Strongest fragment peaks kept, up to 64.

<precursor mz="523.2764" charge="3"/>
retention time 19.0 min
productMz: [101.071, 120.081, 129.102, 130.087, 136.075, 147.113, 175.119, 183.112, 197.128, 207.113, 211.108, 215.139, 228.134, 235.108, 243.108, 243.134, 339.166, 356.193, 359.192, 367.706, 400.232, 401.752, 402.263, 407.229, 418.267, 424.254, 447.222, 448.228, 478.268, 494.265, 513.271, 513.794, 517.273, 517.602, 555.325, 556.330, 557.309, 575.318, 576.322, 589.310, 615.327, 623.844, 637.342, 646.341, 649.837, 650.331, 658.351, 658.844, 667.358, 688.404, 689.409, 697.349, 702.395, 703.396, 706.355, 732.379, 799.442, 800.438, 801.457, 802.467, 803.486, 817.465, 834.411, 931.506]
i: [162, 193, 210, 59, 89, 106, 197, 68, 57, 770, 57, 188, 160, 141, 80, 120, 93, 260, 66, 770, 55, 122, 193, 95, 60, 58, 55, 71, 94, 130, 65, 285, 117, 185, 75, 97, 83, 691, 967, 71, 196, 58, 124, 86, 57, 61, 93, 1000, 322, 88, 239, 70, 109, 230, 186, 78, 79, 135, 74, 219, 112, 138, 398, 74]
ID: SFSGLRADQFQRR
Certainty: probable, 90%
Modifications: none | Formula: C67H106N24O20 | Theoretical neutral mass: 1566.8015 Da | Error: +3.7 ppm | Matched intensity: 42% | Cleavages seen: 5 of 12 | From protein: Histidinol dehydrogenase (Amuc_1714, B2UMH6) | Residues: 377-389 | Measured neutral mass: 1566.807 Da | Order not shown by the fragments: G4-D8, Q9-R12
Identified fragments:
658.844: y11-NH3 2+
207.113: a2
367.706: y5 2+
834.411: b8
667.358: y11 2+
175.119: y1
615.327: y10-NH3 2+
120.081: immonium F
517.602: precursor-NH3 3+
101.071: immonium Q
235.108: b2
494.265: y12 3+
517.273: precursor-H2O 3+
658.351: y11-H2O 2+
732.379: y12-NH3 2+
697.349: b12 2+
359.192: y5-NH3 2+
623.844: y10 2+
Probably mixed in: LNQLPPYAK (2+), giving y1 147.113, b2 228.134, b3 356.193, y4 478.268, y5 575.318, y6 688.404

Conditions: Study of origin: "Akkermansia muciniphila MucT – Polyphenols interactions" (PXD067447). The sample derives from Akkermansia muciniphila ATCC BAA-835. Sample conditions: strain: MucT (ATCC BAA-835); material: cells; medium: basal medium; treatment: vehicle control; time: 12 h. Digestion was done with trypsin. Which instrument and fragmentation? Orbitrap Exploris 480 and HCD.